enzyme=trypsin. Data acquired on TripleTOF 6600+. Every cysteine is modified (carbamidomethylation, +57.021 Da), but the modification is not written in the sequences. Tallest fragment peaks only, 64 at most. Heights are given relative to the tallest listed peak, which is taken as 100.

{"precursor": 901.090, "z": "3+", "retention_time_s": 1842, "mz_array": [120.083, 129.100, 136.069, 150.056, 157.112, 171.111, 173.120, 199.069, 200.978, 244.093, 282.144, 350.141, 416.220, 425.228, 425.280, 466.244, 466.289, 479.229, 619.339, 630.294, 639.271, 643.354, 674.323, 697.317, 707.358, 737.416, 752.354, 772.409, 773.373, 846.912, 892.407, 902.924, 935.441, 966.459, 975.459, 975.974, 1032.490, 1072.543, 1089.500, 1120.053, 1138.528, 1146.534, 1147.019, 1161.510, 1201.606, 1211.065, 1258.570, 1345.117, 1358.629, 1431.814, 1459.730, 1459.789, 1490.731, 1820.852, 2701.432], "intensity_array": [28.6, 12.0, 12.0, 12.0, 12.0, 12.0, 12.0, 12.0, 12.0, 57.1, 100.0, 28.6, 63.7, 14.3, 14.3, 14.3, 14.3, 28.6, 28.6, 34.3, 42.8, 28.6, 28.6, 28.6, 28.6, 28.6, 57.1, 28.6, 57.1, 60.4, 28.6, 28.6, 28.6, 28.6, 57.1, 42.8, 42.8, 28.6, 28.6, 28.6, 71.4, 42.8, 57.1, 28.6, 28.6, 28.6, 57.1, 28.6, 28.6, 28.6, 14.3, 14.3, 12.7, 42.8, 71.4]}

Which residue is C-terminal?
R = arginine.

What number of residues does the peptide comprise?
24 residues.

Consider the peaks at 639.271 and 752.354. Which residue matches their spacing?
The observed gap, 113.083, agrees with the residue mass of leucine or isoleucine (L/I), 113.084.

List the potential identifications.
* [-17.0265]-QAVQDNLEQFSSLGEHYENLPGSR, 99%

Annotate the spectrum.
120.08 [imm F], 171.11 [int. AV], 244.09 [int. QD], 282.14 [b3], 416.22 [y4], 639.27 [b6], 643.35 [y6], 752.35 [b7], 772.41 [y7], 773.37 [y14++], 846.91 [y15++], 935.44 [y8], 966.46 [y17-H2O++], 975.46 [y17++], 1138.53 [b10-H2O], 1146.53 [y20++], 1258.57 [y11], 1820.85 [y16]

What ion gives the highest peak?
The signal at m/z 282.144 is annotated b3: the first 3 residues (QAV), charge 1+.